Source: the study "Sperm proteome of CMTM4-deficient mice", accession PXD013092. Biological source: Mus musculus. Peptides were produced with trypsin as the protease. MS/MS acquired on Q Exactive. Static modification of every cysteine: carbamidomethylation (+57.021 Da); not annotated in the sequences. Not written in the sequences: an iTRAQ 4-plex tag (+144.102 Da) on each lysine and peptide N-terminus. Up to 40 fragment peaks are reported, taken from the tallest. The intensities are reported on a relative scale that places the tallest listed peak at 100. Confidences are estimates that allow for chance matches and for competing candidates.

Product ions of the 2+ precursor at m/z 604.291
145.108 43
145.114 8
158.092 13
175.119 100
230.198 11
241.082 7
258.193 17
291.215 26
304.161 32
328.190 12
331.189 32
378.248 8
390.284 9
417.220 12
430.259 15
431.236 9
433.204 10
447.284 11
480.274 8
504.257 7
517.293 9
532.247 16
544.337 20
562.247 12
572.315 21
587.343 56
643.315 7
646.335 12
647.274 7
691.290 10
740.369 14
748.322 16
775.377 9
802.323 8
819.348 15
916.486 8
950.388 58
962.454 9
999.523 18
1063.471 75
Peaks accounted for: cleaved tag (145.11), y1-NH3 (158.09), y1 (175.12), a1 (230.20), b1 (258.19), y2 (304.16), y3 (433.20), b3 (517.29), y4 (562.25), b4 (646.34), y5 (691.29), b5 (775.38), y6-NH3 (802.32), y6 (819.35), y7 (950.39)
Sequences that fit: {"LMQEEEER": 0.99}
Mods: only the fixed ones | Molecular formula: C46[13C]3H82N13[15N]O19S | Matched intensity: 45% | Bond coverage: 7 of 7 | Species: Mus musculus